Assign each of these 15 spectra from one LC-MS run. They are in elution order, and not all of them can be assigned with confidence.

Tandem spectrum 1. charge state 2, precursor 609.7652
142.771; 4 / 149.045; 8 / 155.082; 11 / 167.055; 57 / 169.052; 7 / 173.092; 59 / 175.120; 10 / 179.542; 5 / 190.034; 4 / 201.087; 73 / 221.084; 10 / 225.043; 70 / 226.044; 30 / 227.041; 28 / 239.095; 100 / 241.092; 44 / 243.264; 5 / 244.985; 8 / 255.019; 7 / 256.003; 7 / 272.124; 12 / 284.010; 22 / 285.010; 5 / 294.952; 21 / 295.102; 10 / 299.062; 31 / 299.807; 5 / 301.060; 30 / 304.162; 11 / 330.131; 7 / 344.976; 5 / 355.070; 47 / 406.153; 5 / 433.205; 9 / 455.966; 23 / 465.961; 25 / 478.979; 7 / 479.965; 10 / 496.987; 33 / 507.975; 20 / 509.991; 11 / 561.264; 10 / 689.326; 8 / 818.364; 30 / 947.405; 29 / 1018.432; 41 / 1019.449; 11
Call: AEAEQ[+0.9840]QQQ[+0.9840]ER - good; alternatively AEAEQ[+0.9840]QQ[+0.9840]QER - speculative; alternatively AEAEQQ[+0.9840]QQ[+0.9840]ER - speculative
Modifications: deamidation on Q5 and deamidation on Q8
Precursor error: -0.1 ppm
Bond coverage: 8 of 9
Measured neutral mass: 1217.516 Da
Residues the ladder does not order: A1-E2
Peak assignments for the leading candidate:
173.092 → a2+
175.120 → y1+
201.087 → b2+
272.124 → b3+
304.162 → y2+
330.131 → internal-EAE
433.205 → y3+
561.264 → y4+
689.326 → y5+
818.364 → y6+
947.405 → y7+

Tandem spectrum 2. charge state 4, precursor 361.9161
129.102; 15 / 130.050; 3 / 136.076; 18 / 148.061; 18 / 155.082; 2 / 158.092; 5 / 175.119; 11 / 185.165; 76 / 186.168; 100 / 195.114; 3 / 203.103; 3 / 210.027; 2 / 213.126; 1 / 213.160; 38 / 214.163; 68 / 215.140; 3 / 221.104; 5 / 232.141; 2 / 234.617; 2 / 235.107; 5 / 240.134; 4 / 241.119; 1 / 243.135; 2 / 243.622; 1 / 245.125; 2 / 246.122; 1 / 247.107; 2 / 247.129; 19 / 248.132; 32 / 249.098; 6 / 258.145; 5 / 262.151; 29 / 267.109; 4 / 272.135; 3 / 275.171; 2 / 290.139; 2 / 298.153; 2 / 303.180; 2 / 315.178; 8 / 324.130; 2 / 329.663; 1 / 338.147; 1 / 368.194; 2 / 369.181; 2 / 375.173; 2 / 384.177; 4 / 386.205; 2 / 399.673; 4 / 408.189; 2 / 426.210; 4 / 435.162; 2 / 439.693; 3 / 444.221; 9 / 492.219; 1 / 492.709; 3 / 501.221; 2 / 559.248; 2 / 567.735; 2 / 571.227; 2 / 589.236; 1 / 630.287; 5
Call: KEQYEHADE[-18.0106]ASR - tentative
Measured neutral mass: 1443.635 Da
Peak assignments:
136.076 → imm(Y)
158.092 → y1-NH3+
175.119 → y1+
240.134 → b2-H2O+
241.119 → b2-NH3+
245.125 → y2-NH3+
258.145 → b2+
262.151 → y2+
315.178 → y3-H2O+
324.130 → internal-HAD
338.147 → internal-EHA
368.194 → b3-H2O+
369.181 → b3-NH3+
375.173 → y7-H2O++
384.177 → y7++
386.205 → b3+
399.673 → b6-NH3++
408.189 → b6++
426.210 → y4-H2O+
435.162 → internal-HADE[-18.0106]
439.693 → y8-H2O++
444.221 → y4+
492.219 → b8-H2O++
492.709 → b8-NH3++
501.221 → b8++
559.248 → y5+
630.287 → y6+

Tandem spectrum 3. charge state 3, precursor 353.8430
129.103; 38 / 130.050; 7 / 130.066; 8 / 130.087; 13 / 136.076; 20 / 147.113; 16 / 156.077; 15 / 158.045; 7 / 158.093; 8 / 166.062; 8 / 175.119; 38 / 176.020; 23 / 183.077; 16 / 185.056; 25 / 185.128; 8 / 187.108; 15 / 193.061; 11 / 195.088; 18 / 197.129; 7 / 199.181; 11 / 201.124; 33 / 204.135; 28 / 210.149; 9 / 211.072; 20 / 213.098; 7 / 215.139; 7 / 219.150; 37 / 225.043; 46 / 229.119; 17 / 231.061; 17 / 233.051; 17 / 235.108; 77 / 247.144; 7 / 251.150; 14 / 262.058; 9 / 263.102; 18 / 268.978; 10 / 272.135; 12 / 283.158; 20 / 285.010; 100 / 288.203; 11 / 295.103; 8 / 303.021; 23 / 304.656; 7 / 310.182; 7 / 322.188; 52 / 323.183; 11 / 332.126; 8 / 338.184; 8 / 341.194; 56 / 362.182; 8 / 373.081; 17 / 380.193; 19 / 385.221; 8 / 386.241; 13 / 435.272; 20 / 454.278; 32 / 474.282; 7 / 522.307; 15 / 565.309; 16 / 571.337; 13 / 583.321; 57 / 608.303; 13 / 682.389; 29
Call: DDFVEIHGK - firm
Modifications: none
Precursor error: +3.7 ppm
Bond coverage: 7 of 8
Measured neutral mass: 1058.507 Da
Peptide ends: one end was not made by the enzyme
Residues the ladder does not order: none
Peak assignments:
129.103 → y1-H2O+
130.087 → y1-NH3+
147.113 → y1+
187.108 → y2-NH3+
204.135 → y2+
231.061 → b2+
283.158 → y5-H2O++
323.183 → y3-H2O+
341.194 → y3+
362.182 → internal-EIH-H2O
380.193 → internal-EIH
454.278 → y4+
565.309 → y5-H2O+
583.321 → y5+
682.389 → y6+

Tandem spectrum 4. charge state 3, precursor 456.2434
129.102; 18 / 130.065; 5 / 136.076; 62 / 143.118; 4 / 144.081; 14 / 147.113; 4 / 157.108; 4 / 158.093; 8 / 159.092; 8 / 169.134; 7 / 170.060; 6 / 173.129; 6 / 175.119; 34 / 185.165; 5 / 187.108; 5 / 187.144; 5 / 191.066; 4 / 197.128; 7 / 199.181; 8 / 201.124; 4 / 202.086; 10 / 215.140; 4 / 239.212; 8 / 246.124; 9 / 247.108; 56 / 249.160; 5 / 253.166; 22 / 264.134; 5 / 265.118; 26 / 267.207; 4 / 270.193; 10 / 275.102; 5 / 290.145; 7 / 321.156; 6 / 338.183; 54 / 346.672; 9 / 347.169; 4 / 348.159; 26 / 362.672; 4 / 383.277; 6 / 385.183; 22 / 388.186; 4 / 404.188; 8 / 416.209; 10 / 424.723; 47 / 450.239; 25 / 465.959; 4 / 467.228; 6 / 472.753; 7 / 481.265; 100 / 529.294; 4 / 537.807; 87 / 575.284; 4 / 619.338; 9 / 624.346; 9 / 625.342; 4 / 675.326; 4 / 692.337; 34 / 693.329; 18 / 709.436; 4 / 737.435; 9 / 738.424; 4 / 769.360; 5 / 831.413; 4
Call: Q[+0.9840]YLLRPQEYR - firm
Modifications: deamidation on Q1
Precursor error: +3.1 ppm
Bond coverage: 8 of 9
Measured neutral mass: 1365.708 Da
Residues the ladder does not order: P6-Q7
Peak assignments:
136.076 → imm(Y)
157.108 → y1-H2O+
158.093 → y1-NH3+
175.119 → y1+
265.118 → a2+
270.193 → internal-LR
275.102 → b2-H2O+
321.156 → y2-NH3+
338.183 → y2+
346.672 → y5++
383.277 → internal-LLR
388.186 → b3-H2O+
416.209 → y6-NH3++
424.723 → y6++
450.239 → parent-H2O+++
467.228 → y3+
472.753 → y7-NH3++
481.265 → y7++
529.294 → y8-NH3++
537.807 → y8++
619.338 → y9++
692.337 → y5+
831.413 → y6-NH3+

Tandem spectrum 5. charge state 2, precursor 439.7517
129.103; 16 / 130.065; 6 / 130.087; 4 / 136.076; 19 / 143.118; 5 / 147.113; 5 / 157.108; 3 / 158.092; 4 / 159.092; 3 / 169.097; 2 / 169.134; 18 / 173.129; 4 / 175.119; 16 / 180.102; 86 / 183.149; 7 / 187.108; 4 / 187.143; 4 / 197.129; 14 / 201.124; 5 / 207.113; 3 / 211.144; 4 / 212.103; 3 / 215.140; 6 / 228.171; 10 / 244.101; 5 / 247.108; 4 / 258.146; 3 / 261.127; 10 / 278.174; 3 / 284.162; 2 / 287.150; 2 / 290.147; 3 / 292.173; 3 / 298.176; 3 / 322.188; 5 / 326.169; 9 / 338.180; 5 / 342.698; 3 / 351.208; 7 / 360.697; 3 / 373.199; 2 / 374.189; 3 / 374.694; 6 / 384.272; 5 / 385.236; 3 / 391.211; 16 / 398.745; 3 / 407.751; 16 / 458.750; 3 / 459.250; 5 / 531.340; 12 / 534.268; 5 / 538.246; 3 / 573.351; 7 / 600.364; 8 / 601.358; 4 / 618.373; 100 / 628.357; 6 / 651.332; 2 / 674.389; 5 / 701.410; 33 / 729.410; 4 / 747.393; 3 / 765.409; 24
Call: LM[+15.9949]SK[+43.0058]RGK - fair
Measured neutral mass: 877.489 Da
Peak assignments:
129.103 → y1-H2O+
130.087 → y1-NH3+
147.113 → y1+
187.108 → y2-NH3+
197.129 → b2-CH4SO+
261.127 → b2+
284.162 → b3-CH4SO+
338.180 → b5++
374.694 → y6-NH3++
407.751 → parent-CH4SO++
531.340 → y4+
600.364 → y5-H2O+
618.373 → y5+
701.410 → y6-CH4SO+
747.393 → y6-H2O+
765.409 → y6+

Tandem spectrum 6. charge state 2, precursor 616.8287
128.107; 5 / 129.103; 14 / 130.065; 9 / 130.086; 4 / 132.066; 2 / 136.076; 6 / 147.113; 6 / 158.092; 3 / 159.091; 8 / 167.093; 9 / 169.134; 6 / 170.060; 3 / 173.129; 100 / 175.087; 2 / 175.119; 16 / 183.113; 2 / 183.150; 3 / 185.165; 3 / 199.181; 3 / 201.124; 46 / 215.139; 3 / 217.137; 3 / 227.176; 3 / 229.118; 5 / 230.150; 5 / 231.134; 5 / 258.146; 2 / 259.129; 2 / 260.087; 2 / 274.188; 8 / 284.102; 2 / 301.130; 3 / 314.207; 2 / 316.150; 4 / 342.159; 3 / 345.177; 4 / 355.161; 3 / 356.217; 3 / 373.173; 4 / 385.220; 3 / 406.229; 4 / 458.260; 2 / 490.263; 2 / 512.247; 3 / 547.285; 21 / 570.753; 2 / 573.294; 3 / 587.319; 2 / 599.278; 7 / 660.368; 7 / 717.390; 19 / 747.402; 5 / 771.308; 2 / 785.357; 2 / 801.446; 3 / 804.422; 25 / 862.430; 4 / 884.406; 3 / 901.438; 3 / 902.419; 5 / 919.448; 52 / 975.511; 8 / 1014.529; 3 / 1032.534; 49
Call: TVLDSGISE[+57.0215]VR - fair
Measured neutral mass: 1231.643 Da
Peak assignments:
158.092 → y1-NH3+
173.129 → a2+
175.119 → y1+
183.113 → b2-H2O+
201.124 → b2+
229.118 → internal-LD
258.146 → internal-SGI
260.087 → internal-DSG
274.188 → y2+
314.207 → b3+
316.150 → internal-LDS
345.177 → internal-SGIS
355.161 → internal-SE[+57.0215]V-H2O
373.173 → internal-SE[+57.0215]V
547.285 → y4+
573.294 → b6+
660.368 → y5+
717.390 → y6+
804.422 → y7+
901.438 → y8-H2O+
902.419 → y8-NH3+
919.448 → y8+
1014.529 → y9-H2O+
1032.534 → y9+

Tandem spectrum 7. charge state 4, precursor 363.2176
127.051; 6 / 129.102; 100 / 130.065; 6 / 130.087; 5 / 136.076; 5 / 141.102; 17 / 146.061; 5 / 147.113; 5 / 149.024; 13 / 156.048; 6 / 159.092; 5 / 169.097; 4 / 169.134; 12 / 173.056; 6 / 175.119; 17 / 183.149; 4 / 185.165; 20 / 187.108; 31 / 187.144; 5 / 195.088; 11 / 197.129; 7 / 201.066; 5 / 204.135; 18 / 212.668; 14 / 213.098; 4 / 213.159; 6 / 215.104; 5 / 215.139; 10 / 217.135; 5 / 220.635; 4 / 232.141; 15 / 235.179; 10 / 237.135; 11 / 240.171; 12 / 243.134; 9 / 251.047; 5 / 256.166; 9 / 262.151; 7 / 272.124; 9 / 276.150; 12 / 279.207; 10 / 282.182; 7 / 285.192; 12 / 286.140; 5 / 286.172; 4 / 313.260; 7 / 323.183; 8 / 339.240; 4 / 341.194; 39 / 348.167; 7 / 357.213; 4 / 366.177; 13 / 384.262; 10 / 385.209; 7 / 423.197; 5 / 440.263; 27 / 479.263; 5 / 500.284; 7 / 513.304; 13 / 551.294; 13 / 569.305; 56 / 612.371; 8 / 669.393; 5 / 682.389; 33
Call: [+57.0215]-VKVLGDVIEVHGK - tentative; alternatively VK[+57.0215]VLGDVIEVHGK - speculative
Measured neutral mass: 1448.841 Da
Peak assignments for the leading candidate:
129.102 → a1+
130.087 → y1-NH3+
147.113 → y1+
173.056 → internal-GD
185.165 → internal-VL-CO
187.108 → y2-NH3+
195.088 → internal-HG
204.135 → y2+
213.159 → internal-VL
215.104 → internal-DV
215.139 → internal-IE-CO
220.635 → y4++
237.135 → internal-VH
240.171 → b4-H2O++
243.134 → internal-IE
272.124 → internal-GDV
276.150 → y5-H2O++
285.192 → b2+
286.140 → internal-LGD
323.183 → y3-H2O+
341.194 → y3+
348.167 → internal-EVH-H2O
366.177 → internal-EVH
384.262 → b3+
385.209 → internal-VLGD
423.197 → internal-EVHG
440.263 → y4+
479.263 → internal-IEVH
551.294 → y5-H2O+
569.305 → y5+
669.393 → b6+
682.389 → y6+

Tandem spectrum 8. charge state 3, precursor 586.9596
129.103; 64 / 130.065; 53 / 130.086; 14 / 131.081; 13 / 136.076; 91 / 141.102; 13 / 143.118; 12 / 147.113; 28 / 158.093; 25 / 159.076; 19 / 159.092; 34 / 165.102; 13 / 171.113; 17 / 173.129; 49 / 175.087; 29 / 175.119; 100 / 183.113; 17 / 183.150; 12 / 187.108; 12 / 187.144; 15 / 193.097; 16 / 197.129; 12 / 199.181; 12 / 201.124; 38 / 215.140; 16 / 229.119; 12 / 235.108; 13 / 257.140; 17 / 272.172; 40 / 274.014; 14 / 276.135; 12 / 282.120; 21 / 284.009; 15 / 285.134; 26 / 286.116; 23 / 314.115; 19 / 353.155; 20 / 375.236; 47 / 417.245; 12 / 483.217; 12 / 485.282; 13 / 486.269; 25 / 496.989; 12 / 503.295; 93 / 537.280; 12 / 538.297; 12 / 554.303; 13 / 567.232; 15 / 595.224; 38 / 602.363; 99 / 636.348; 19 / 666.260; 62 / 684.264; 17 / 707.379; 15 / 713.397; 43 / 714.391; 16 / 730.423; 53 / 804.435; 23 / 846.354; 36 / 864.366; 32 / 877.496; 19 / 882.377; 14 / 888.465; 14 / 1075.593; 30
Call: EW[+15.9949]GSHAPTFQVQSIR - fair; alternatively EWGSH[+15.9949]APTFQVQSIR - speculative
Measured neutral mass: 1757.857 Da
Peak assignments for the leading candidate:
158.093 → y1-NH3+
159.092 → imm(W)
173.129 → internal-SI-CO
175.119 → y1+
183.113 → internal-SI-H2O
201.124 → internal-SI
276.135 → internal-FQ
282.120 → internal-GSH
314.115 → b2-H2O+
375.236 → y3+
485.282 → y4-H2O+
486.269 → y4-NH3+
503.295 → y4+
538.297 → y9++
595.224 → b5-H2O+
602.363 → y5+
666.260 → b6-H2O+
713.397 → y6-NH3+
730.423 → y6+
864.366 → b8-H2O+
877.496 → y7+
882.377 → b8+
1075.593 → y9+

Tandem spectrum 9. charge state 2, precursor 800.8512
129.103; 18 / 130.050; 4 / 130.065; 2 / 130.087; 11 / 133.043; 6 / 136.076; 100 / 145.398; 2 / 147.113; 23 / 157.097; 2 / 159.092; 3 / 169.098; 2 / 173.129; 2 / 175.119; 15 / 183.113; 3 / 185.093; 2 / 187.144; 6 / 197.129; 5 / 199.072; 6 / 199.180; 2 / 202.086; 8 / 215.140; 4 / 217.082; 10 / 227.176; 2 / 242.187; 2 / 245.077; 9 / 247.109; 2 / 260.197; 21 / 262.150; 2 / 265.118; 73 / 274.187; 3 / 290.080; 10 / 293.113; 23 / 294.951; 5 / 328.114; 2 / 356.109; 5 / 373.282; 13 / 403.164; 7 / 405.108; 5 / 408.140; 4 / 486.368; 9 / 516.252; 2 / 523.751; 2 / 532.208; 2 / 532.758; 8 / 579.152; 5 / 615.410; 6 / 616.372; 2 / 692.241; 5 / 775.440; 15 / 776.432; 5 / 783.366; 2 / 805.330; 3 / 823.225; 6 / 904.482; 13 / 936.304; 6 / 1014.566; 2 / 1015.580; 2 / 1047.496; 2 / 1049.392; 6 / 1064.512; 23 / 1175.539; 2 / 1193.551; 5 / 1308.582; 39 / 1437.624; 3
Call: YEN[+0.9840]EC[+57.0215]EC[+57.0215]Q[+0.9840]LLLK - firm
Modifications: deamidation on N3, carbamidomethylation on C5, carbamidomethylation on C7 and deamidation on Q8
Precursor error: +5.1 ppm
Bond coverage: 11 of 11
Measured neutral mass: 1599.688 Da
Residues the ladder does not order: none
Peak assignments:
129.103 → y1-H2O+
130.087 → y1-NH3+
133.043 → imm(C(cam))
136.076 → imm(Y)
147.113 → y1+
199.180 → internal-LL-CO
217.082 → internal-EN[+0.9840]-CO
227.176 → internal-LL
242.187 → y2-H2O+
245.077 → internal-EN[+0.9840]
260.197 → y2+
265.118 → a2+
290.080 → internal-EC[+57.0215]
293.113 → b2+
373.282 → y3+
403.164 → internal-C[+57.0215]Q[+0.9840]L
405.108 → internal-N[+0.9840]EC[+57.0215]
408.140 → b3+
486.368 → y4+
516.252 → internal-C[+57.0215]Q[+0.9840]LL
523.751 → y8-H2O++
532.208 → internal-EC[+57.0215]Q[+0.9840]L
532.758 → y8++
579.152 → internal-EC[+57.0215]EC[+57.0215]
615.410 → y5+
775.440 → y6+
904.482 → y7+
1064.512 → y8+
1175.539 → y9-H2O+
1193.551 → y9+
1308.582 → y10+
1437.624 → y11+

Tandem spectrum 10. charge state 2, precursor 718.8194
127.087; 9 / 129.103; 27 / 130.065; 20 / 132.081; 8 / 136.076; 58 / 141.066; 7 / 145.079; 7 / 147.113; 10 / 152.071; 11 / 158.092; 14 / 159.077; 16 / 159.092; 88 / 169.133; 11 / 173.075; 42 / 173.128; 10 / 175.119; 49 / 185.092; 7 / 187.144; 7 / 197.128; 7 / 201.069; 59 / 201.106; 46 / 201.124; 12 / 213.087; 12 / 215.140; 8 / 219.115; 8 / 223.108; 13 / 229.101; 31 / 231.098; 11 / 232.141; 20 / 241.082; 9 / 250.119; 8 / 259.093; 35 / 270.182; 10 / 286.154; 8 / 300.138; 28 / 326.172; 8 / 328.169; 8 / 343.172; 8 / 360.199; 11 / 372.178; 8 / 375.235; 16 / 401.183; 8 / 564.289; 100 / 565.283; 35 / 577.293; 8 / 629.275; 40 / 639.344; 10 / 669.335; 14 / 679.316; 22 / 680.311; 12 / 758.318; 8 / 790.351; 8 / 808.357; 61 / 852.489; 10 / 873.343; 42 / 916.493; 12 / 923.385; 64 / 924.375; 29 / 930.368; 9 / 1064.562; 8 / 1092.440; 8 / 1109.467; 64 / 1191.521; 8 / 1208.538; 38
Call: no reliable match
Measured neutral mass: 1435.624 Da

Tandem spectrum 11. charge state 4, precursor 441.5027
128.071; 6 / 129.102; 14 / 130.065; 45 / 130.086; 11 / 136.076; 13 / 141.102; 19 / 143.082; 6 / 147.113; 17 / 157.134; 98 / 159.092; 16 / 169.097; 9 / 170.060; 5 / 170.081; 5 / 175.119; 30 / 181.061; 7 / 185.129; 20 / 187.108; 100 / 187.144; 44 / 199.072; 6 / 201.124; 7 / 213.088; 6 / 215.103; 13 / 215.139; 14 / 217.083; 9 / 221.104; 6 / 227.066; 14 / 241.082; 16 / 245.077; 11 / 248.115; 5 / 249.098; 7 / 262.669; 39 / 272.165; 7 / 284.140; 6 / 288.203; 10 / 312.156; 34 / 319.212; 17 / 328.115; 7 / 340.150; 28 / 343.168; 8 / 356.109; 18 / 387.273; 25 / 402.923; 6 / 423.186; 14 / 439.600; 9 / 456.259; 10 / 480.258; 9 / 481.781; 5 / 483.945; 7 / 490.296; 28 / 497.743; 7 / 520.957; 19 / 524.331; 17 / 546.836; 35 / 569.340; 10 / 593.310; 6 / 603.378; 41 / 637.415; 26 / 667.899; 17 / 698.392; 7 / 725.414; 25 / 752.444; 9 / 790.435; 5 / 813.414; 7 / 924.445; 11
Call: AIEN[+0.9840]ELLARN[+0.9840]IHVIR - firm
Modifications: deamidation on N4 and deamidation on N10
Precursor error: +4.5 ppm
Bond coverage: 12 of 14
Measured neutral mass: 1761.982 Da
Residues the ladder does not order: A1-I2, A8-R9
Peak assignments:
157.134 → a2+
175.119 → y1+
185.129 → b2+
217.083 → internal-EN[+0.9840]-CO
227.066 → internal-EN[+0.9840]-H2O
245.077 → internal-EN[+0.9840]
262.669 → y4++
288.203 → y2+
319.212 → y5++
387.273 → y3+
456.259 → internal-LARN[+0.9840]
481.781 → y8-NH3++
483.945 → y12+++
490.296 → y8++
524.331 → y4+
546.836 → y9++
603.378 → y10++
637.415 → y5+
667.899 → y11++
725.414 → y12++
752.444 → y6+

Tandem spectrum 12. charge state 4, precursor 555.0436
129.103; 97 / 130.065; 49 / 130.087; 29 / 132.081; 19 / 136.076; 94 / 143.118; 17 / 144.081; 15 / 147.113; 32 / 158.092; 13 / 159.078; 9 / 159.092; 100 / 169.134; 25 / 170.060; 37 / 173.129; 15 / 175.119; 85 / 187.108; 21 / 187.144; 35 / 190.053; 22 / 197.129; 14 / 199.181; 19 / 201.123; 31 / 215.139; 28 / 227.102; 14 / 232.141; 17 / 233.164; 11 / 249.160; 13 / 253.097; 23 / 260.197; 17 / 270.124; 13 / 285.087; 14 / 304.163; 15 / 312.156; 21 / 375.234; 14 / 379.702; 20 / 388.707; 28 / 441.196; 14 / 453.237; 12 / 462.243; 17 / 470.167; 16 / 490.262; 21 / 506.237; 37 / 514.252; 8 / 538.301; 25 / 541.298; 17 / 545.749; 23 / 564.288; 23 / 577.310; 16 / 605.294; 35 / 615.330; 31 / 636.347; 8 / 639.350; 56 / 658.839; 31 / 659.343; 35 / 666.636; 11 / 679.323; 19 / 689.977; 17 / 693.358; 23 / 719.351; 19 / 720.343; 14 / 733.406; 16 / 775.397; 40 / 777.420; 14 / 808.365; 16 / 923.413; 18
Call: DRFSVNLDVKH[+57.0215]FSPEELK - speculative; alternatively DRFSVNLDVK[+57.0215]HFSPEELK - speculative; alternatively DRFSVNLD[+57.0215]VKHFSPEELK - speculative
Measured neutral mass: 2216.145 Da
Peak assignments for the leading candidate:
129.103 → y1-H2O+
130.087 → y1-NH3+
147.113 → y1+
260.197 → y2+
506.237 → b4+
577.310 → y9-H2O++
615.330 → y5+
693.358 → y11++
719.351 → b6+

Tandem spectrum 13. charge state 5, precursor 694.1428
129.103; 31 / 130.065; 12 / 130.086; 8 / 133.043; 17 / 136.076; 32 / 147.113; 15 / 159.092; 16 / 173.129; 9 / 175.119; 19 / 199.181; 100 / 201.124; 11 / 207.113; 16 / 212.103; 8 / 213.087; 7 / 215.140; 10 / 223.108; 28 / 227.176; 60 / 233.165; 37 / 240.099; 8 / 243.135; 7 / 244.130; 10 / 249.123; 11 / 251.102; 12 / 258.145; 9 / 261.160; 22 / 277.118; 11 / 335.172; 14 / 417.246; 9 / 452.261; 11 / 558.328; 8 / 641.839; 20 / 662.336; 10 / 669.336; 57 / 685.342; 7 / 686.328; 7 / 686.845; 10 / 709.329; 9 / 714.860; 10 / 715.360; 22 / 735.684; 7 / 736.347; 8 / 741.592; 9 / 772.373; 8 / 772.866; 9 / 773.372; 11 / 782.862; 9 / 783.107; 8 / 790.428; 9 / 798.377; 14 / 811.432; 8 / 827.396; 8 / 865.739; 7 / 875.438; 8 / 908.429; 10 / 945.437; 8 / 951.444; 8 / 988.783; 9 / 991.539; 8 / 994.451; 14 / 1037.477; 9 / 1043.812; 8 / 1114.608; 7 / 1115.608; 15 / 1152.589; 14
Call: IIIFEQENFQGHSHELN[+0.9840]GPC[+57.0215]PNLKETGVEK isolated at M+1 - speculative; alternatively IIIFEQENFQGHSHELNGPC[+57.0215]PN[+0.9840]LKETGVEK isolated at M+1 - speculative; alternatively IIIFEQENFQGHSHELN[+0.9840]GPC[+57.0215]PN[+0.9840]LKETGVEK - speculative
Measured neutral mass: 3465.678 Da (M+1 peak)
Peak assignments for the leading candidate:
129.103 → y1-H2O+
130.086 → y1-NH3+
133.043 → imm(C(cam))
147.113 → y1+
199.181 → a2+
227.176 → b2+
258.145 → y2-H2O+
452.261 → y8++
662.336 → y6+
714.860 → y13++
715.360 → y13++ 13C
772.373 → b13++
790.428 → y7+
1114.608 → y10+
1115.608 → y10+ 13C

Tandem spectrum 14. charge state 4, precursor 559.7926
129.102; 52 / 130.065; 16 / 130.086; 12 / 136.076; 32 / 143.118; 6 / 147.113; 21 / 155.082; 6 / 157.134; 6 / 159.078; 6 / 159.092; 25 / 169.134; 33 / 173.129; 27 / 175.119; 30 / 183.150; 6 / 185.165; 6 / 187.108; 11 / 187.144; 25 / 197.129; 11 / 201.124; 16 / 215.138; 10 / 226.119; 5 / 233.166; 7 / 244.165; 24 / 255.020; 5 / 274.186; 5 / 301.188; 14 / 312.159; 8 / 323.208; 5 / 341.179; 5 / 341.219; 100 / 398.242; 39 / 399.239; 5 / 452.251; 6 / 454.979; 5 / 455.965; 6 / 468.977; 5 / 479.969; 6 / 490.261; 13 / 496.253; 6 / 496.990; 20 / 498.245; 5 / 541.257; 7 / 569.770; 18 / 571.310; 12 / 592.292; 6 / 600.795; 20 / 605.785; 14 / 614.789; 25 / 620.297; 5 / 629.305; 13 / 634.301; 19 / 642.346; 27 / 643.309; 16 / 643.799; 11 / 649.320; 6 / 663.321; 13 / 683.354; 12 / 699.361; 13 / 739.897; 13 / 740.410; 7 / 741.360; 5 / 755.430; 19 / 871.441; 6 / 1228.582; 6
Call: none found
Measured neutral mass: 2235.141 Da

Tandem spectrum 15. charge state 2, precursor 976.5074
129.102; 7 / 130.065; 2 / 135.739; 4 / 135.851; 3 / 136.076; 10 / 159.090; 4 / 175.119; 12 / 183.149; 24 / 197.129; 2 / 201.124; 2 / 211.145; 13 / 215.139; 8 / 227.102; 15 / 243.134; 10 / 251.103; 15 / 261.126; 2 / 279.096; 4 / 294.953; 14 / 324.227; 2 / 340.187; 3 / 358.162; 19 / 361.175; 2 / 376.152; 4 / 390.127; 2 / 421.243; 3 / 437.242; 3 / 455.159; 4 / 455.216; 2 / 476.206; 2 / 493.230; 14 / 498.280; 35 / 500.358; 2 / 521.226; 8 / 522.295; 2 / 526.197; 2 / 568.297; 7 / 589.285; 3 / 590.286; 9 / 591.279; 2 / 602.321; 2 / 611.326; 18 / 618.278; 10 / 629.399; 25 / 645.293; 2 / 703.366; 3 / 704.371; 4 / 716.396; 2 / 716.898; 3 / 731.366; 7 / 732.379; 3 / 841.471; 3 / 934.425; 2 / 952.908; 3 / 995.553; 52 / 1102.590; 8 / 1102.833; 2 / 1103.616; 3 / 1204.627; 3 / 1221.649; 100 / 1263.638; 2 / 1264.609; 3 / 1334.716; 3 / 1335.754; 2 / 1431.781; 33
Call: LEN[+0.9840]YPIPEPGPN[+0.9840]EVLLR - firm
Modifications: deamidation on N3 and deamidation on N12
Precursor error: +3.3 ppm
Bond coverage: 10 of 16
Measured neutral mass: 1951.000 Da
Residues the ladder does not order: L1-E2, P7-E8, P9-G10, P11-N12, V14-L16
Peak assignments:
136.076 → imm(Y)
175.119 → y1+
183.149 → internal-PI-CO
211.145 → internal-PI
215.139 → a2+
227.102 → internal-PE
243.134 → b2+
251.103 → internal-N[+0.9840]Y-CO
261.126 → internal-YP
279.096 → internal-N[+0.9840]Y
340.187 → internal-IPE
358.162 → b3+
376.152 → internal-N[+0.9840]YP
437.242 → internal-PIPE
493.230 → a4+
498.280 → y9++
500.358 → y4+
521.226 → b4+
590.286 → a5+
602.321 → y11-H2O++
611.326 → y11++
618.278 → b5+
629.399 → y5+
703.366 → a6+
716.396 → y13++
716.898 → y13++ 13C
731.366 → b6+
841.471 → y7+
995.553 → y9+
1204.627 → y11-NH3+
1221.649 → y11+
1334.716 → y12+
1431.781 → y13+

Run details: Biological source: Homo sapiens. Sample conditions: material: lens fiber cells; extract: urea-insoluble fraction; lens region: outer nucleus. Proteolysis: trypsin. The fragmentation method was HCD, and the measurements were made on Q Exactive.